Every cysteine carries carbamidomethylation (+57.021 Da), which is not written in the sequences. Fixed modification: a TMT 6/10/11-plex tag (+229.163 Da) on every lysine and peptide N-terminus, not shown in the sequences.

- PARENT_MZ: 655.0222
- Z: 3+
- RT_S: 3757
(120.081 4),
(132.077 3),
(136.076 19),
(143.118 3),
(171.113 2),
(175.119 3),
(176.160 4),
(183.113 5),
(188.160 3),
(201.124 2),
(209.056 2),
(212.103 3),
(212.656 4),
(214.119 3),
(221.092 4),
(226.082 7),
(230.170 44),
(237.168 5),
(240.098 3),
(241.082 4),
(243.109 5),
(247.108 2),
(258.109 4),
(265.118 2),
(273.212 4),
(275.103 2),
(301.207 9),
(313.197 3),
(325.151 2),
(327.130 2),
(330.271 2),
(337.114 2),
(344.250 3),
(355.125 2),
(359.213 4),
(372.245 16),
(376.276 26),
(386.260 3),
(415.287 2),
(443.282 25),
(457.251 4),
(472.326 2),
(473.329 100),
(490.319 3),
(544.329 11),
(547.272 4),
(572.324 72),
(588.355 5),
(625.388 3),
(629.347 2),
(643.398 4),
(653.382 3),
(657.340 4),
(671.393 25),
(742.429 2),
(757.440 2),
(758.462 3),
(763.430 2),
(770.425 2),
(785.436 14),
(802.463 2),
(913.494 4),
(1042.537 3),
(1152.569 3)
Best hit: AAAEVNQEYGLDPK, very strong
Mods: only the fixed ones
Formula: C81[13C]8H141N19[15N]2O28
Calculated monoisotopic mass: 1962.0464 Da
Precursor error: -0.8 ppm
Intensity explained: 80%
Backbone bonds with an ion: 12 of 13
From protein: Fumarate hydratase, mitochondrial (Fh, P97807)
Residues: 99-112
Measured neutral mass: 1962.045 Da
Peak identities:
immonium Y 136.076
internal-GL-CO 143.118
internal-GL 171.113
internal-VN 214.119
internal-YG 221.092
intact tag 230.170
y2++ 237.168
internal-QE-H2O 240.098
internal-NQ 243.109
internal-QE 258.109
a1 273.212
b1 301.207
a2 344.250
b2 372.245
y1 376.276
a3 415.287
b3 443.282
y2 473.329
a4 544.329
b4 572.324
y3 588.355
a5 643.398
b5-H2O 653.382
b5 671.393
a6 757.440
y5 758.462
b6 785.436
b7 913.494
b8 1042.537

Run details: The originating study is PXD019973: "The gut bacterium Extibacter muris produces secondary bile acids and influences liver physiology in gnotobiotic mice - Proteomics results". Derived from Mus musculus. The sample: material: liver. The digest was prepared with trypsin. Which instrument? Q Exactive HF.